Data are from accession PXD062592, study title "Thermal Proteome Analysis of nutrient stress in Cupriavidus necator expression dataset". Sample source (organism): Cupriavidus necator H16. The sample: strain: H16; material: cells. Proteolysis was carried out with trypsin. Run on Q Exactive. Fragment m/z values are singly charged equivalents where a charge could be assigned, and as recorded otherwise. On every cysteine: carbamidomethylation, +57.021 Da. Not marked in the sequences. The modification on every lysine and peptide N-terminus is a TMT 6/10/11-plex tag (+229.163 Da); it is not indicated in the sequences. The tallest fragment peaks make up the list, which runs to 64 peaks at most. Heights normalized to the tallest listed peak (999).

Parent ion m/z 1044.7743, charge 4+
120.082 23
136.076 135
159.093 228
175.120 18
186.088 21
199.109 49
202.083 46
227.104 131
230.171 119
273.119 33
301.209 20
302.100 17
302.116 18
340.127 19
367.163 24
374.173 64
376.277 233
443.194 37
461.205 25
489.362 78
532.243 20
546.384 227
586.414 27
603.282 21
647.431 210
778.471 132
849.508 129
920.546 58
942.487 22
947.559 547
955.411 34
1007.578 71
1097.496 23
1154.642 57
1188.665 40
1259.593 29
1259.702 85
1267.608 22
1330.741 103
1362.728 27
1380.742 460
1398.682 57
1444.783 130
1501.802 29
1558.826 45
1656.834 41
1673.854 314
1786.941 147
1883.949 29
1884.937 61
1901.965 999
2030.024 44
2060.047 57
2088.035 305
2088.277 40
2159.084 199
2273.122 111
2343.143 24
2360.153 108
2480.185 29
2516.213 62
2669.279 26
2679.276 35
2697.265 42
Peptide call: ASSKDPGSAANGGDLDWANSSSYVPEFSAAMTGLK (near certain)
Mods: only the fixed ones; Precursor mass error: -1.1 ppm; Share of listed intensity explained: 95%; Bond coverage: 27 of 34; Order taken from the database: S2-D5, P6-S8, P25-E26
Matched peaks:
y(1)	376.277
y(2)	489.362
y(3)	546.384
y(4)	647.431
y(5)	778.471
y(6)	849.508
y(7)	920.546
y(8)	1007.578
y(9)	1154.642
y(11)	1380.742
b(1)	301.209
b(5)	947.559
b(8)	1188.665
b(9)	1259.702
b(10)	1330.741
b(11)	1444.783
b(12)	1501.802
b(13)	1558.826
b(14)	1673.854
b(15)	1786.941
b(16)	1901.965
b(17)	2088.035
b(18)	2159.084
b(19)	2273.122
b(20)	2360.153
b(22)++	1267.608
b(23)	2697.265
b(24)++	1398.682
y(11)-H2O	1362.728
b(14)-NH3	1656.834
b(16)-H2O	1883.949
b(16)-NH3	1884.937
b(16)-H2O++	942.487
b(20)-NH3	2343.143
b(22)-H2O	2516.213
b(23)-H2O	2679.276
a(17)	2060.047
a(23)	2669.279
internal-AN	186.088
internal-PE-CO	199.109
internal-NS	202.083
internal-PE	227.104
internal-ANS	273.119
internal-DW	302.116
internal-PEF	374.173
internal-PEFS	461.205
internal-PEFSA	532.243
internal-PEFSAA	603.282
imm(F)	120.082
imm(Y)	136.076
imm(W)	159.093
whole tag	230.171